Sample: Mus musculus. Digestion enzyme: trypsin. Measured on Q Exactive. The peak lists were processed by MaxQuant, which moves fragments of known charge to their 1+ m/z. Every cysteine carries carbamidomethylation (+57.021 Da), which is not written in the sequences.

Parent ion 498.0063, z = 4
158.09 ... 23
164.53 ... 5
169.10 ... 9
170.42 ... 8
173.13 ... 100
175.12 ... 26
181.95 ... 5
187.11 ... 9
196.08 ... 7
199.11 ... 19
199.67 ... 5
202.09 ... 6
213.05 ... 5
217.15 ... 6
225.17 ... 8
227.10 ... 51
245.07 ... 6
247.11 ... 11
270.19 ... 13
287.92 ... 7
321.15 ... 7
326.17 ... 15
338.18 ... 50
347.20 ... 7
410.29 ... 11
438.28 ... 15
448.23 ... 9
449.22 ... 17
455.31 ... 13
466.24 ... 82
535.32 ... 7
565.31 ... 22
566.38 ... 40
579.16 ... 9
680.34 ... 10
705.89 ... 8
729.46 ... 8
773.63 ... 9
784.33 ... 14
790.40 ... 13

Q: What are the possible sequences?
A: RLPAKPEVSSDEDVQYR (prob. 0.99)

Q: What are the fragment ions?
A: y1 175.12; y2 338.18; y3 466.24; y4 565.31; y5 680.34; b2 270.19; b4 438.28; b5 566.38; y1-NH3 158.09; y2-NH3 321.15; y3-H2O 448.23; y3-NH3 449.22; a4 410.29; VS internal 187.11; PE-CO internal 199.11; PE internal 227.10; PEV internal 326.17

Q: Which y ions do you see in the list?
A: y1, y2, y3, y4 and y5.